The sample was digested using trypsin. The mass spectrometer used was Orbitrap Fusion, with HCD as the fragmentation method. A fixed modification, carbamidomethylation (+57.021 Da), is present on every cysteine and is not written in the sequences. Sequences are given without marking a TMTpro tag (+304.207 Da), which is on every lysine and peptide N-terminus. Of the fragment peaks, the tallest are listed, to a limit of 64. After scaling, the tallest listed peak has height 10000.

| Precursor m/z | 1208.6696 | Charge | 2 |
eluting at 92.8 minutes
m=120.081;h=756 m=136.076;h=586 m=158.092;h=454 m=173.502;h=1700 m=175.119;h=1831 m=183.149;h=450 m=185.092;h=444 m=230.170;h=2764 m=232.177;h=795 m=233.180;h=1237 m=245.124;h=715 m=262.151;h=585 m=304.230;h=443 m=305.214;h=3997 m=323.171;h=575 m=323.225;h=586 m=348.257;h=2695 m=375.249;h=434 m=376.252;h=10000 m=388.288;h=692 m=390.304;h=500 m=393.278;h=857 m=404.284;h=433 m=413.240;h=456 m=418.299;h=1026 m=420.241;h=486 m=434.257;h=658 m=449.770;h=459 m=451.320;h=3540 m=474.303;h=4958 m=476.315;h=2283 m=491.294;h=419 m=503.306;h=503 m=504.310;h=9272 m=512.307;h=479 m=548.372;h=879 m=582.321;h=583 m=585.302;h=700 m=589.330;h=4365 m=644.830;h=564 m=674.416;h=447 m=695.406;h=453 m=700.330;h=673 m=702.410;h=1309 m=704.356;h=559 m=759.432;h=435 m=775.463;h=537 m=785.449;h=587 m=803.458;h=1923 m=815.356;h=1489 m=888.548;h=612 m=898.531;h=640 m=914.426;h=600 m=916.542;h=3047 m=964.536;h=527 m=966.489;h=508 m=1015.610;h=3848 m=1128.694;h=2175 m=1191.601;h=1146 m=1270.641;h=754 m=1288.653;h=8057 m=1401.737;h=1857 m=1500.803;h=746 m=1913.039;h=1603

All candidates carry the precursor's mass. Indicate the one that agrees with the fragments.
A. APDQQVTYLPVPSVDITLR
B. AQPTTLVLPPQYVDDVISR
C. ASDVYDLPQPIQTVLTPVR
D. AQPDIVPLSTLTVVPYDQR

(B)
Matched b and y ions by option: 3 for A, 19 for B, 2 for C and 4 for D.

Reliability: almost certain, 99%
Peak identities: 376.252 [b1]; 504.310 [b2]; 1288.653 [y11]; 474.303 [y4]; 589.330 [y5]; 305.214 [tag ion]; 1015.610 [b7]; 916.542 [b6]; 348.257 [a1]; 476.315 [a2]; 1128.694 [b8]; 803.458 [b5]; 1401.737 [y12]; 175.119 [y1]; 1913.039 [y17]; 702.410 [b4]; 1191.601 [y10]; 1270.641 [y11-18]; 1500.803 [y13]; 245.124 [y2-17]; 585.302 [PPQYV internal]; 700.330 [PPQYVD internal]; 898.531 [b6-18]; 888.548 [a6]; 785.449 [b5-18]; 136.076 [imm Y]; 262.151 [y2]; 323.171 [PPQ internal]; 644.830 [y11^2]; 704.356 [y6]; 775.463 [a5]; 966.489 [y8]; 512.307 [PTTLV internal]; 413.240 [PTTL internal]; 158.092 [y1-17]; 674.416 [a4]